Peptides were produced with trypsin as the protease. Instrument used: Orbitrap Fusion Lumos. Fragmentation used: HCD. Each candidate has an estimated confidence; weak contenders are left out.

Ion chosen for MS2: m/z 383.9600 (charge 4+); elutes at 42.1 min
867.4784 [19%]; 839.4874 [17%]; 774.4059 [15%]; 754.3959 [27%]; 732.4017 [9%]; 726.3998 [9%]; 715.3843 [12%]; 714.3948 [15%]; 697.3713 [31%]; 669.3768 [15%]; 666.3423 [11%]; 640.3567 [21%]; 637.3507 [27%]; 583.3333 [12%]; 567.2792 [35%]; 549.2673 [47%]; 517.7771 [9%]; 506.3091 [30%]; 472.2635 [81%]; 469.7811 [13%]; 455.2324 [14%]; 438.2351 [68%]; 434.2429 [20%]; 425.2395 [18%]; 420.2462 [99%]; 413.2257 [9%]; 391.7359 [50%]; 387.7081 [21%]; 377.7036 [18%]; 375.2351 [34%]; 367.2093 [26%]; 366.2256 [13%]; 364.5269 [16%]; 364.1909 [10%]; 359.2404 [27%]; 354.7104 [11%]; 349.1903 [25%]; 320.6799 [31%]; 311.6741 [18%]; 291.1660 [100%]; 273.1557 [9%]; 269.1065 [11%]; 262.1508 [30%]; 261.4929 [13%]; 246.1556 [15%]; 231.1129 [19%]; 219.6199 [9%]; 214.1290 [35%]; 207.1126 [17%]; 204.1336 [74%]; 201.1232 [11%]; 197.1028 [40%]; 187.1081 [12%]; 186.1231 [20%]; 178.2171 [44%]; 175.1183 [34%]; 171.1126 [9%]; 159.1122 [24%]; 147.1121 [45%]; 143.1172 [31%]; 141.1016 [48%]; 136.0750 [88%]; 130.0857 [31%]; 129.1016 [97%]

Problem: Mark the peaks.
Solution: y1 +K 147.11; y2 +G 204.13; y3 +S 291.17; y4 +F 438.24; y4²⁺ 219.62; y5 +E 567.28; y6 +V 666.34; b2 +GR 214.13; b5 +PSG 455.23; b6 +K[GG] 697.37; b6²⁺ 349.19; b7 +G 754.40; b7²⁺ 377.70; b8 +I 867.48; b8²⁺ 434.24; y1-H2O 129.10; y1-NH3 130.09; y2-H2O 186.12; y2-NH3 187.11; y3-H2O 273.16; y5-H2O 549.27; b2-NH3 197.10; b8-H2O²⁺ 425.24; a6 669.38; a7 726.40; a8 839.49

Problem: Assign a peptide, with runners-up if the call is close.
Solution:
1. GRPSGK[GG]GIVEFSGK, 0.99

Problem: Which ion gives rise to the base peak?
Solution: The ion y3 gives the peak at m/z 291.1660; it corresponds to the last 3 residues (SGK), charge 1+.

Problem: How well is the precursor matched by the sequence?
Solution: m/z calculated: 383.9599. Resulting error: +0.1 ppm.